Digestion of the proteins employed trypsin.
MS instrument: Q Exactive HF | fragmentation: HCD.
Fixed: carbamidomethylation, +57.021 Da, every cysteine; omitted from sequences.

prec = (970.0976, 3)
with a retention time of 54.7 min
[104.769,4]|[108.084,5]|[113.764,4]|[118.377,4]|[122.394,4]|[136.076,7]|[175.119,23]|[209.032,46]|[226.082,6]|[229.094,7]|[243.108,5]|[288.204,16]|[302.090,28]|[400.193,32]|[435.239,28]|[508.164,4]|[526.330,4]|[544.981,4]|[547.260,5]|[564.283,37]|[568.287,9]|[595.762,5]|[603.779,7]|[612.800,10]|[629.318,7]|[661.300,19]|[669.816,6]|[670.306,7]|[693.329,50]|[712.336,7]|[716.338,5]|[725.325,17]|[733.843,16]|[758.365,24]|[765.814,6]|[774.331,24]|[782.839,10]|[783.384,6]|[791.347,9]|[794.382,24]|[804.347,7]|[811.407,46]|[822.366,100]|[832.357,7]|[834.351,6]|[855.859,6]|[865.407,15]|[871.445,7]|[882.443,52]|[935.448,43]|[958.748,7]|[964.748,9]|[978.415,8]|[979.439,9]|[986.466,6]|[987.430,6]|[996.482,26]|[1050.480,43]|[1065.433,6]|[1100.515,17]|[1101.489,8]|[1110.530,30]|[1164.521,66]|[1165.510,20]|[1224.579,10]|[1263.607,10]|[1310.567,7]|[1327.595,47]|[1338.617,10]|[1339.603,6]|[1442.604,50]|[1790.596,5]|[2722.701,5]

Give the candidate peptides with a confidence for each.
QDRPAGSVANNNNQDYNDIEEEM(+15.99)IR
Confidence in the match: confident, 99%

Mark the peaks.
y6 (822.366) | y9 (1164.521) | b9 (882.443) | y11 (1442.604) | y5 (693.329) | y10 (1327.595) | b8 (811.407) | y7 (935.448) | y8 (1050.480) | y4 (564.283) | b3 (400.193) | b11 (1110.530) | y3 (435.239) | b10 (996.482) | y6-CH4SO (758.365) | b8-NH3 (794.382) | y1 (175.119) | b13-NH3++ (661.300) | b14-NH3++ (725.325) | b14++ (733.843) | y2 (288.204) | b9-NH3 (865.407) | b12++ (612.800) | b15-NH3++ (782.839) | b13 (1338.617) | b12 (1224.579) | b5 (568.287) | b15++ (791.347) | b18-H2O++ (978.415) | b7 (712.336) | NN internal (229.094) | Y immonium (136.076) | y6-H2O (804.347) | b12-H2O++ (603.779) | y10-NH3 (1310.567) | b13++ (669.816) | b18++ (987.430) | b2-H2O (226.082) | y13-NH3++ (834.351) | NQ internal (243.108) | y4-NH3 (547.260)